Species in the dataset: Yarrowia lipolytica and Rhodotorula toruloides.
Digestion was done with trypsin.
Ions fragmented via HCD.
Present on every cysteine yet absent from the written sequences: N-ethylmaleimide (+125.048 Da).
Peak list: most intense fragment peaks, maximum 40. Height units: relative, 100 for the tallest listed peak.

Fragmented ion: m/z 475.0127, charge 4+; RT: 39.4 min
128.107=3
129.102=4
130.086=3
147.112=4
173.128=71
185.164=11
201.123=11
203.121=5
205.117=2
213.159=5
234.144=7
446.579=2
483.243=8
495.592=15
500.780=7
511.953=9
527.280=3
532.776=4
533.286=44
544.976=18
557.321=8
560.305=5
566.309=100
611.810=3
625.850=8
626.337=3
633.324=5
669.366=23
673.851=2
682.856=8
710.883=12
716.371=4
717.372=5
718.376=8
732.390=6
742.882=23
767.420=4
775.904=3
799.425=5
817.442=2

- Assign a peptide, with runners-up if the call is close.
  SIVLM(+15.99)SHLGRPNGSVVSK (confidence 99%)

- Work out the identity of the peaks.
  y1+ 147.112, y2+ 234.144, y10++ 500.780, y11++ 557.321, y12++ 625.850, y13++ 669.366, y13+++ 446.579, y14++ 742.882, y14+++ 495.592, y15++ 799.425, y15+++ 533.286, y16+++ 566.309, b2+ 201.123, b5+ 560.305, y1-H2O+ 129.102, y1-NH3+ 130.086, y14-CH4SO++ 710.883, a2+ 173.128, int IV-CO 185.164, int IV 213.159

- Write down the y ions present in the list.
  y1, y2, y10, y11, y12, y13, y14, y15 and y16.